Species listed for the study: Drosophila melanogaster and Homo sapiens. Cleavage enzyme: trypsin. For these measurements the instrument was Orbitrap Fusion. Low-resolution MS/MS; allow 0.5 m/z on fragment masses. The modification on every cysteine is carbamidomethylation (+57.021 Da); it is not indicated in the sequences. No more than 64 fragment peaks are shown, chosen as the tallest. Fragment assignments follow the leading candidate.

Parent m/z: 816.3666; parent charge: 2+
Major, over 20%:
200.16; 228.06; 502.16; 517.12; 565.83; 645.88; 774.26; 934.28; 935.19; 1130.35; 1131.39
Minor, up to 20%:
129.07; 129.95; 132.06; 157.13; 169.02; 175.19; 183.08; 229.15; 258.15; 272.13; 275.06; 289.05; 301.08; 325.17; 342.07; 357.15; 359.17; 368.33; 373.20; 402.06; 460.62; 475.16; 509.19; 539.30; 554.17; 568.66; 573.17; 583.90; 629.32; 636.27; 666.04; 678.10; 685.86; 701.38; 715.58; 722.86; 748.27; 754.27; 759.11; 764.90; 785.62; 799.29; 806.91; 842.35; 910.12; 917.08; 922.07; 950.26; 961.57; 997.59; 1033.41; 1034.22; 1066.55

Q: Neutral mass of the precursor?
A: From (m/z − 1.00728) × 2 we get 1630.719 Da.

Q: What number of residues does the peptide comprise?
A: Residues: 13.

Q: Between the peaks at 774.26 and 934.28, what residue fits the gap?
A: It works out to 160.02, which fits cysteine (C) with carbamidomethylation (residue mass 160.03).

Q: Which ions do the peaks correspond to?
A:
ion	m/z
a2	200.16
b2	228.06
y2	289.05
b3	342.07
y3	402.06
b4	502.16
y4	517.12
y9^2	565.83
y5-17	629.32
y10^2	645.88
y6	774.26
y7	934.28
y7 iso1	935.19
y8	1033.41
y8 iso1	1034.22
y9	1130.35
y9 iso1	1131.39

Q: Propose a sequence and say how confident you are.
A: NLNCPVCQEDLNR
Posterior probability: 99%
Other contenders: none found